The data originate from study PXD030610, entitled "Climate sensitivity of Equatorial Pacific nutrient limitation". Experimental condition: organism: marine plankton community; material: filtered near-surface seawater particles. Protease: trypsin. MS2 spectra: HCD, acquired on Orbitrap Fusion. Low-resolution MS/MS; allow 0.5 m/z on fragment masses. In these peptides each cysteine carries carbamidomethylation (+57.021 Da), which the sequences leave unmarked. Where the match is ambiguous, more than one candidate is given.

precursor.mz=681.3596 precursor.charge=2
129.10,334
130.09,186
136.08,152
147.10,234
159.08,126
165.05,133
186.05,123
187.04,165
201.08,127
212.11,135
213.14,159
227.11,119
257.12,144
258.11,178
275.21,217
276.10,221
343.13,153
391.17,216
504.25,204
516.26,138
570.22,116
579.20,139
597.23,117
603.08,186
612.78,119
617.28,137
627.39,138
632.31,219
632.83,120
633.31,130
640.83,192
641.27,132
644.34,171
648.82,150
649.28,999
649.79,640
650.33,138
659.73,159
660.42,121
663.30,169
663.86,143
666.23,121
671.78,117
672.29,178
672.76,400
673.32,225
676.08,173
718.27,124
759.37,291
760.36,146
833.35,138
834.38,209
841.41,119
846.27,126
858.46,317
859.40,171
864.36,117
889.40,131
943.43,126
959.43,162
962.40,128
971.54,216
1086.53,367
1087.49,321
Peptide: M[Oxidation]QDLVDKLQQK
How sure: 0.99
Other possibilities: none
PTMs: oxidation on M1 | Bonds covered: 9 of 10 | Neutral mass: 1360.705 Da | Residues whose order the peaks leave open: M1-Q2
Assigned peaks:
129.10,334 y1-H2O
130.09,186 n/a
136.08,152 n/a
147.10,234 y1
159.08,126 n/a
165.05,133 n/a
186.05,123 n/a
187.04,165 n/a
201.08,127 n/a
212.11,135 n/a
213.14,159 n/a
227.11,119 n/a
257.12,144 y2-H2O
258.11,178 y2-NH3 or b2-H2O
275.21,217 y2
276.10,221 b2
343.13,153 n/a
391.17,216 b3
504.25,204 b4
516.26,138 y4
570.22,116 n/a
579.20,139 n/a
597.23,117 n/a
603.08,186 n/a
612.78,119 n/a
617.28,137 n/a
627.39,138 y5-NH3
632.31,219 n/a
632.83,120 n/a
633.31,130 n/a
640.83,192 n/a
641.27,132 n/a
644.34,171 y5
648.82,150 n/a
649.28,999 n/a
649.79,640 n/a
650.33,138 n/a
659.73,159 n/a
660.42,121 n/a
663.30,169 n/a
663.86,143 n/a
666.23,121 n/a
671.78,117 n/a
672.29,178 precursor-H2O(2+)
672.76,400 n/a
673.32,225 n/a
676.08,173 n/a
718.27,124 b6
759.37,291 y6
760.36,146 y6 iso1
833.35,138 n/a
834.38,209 n/a
841.41,119 y7-NH3
846.27,126 b7
858.46,317 y7
859.40,171 y7 iso1
864.36,117 n/a
889.40,131 n/a
943.43,126 n/a
959.43,162 b8
962.40,128 n/a
971.54,216 y8
1086.53,367 y9
1087.49,321 n/a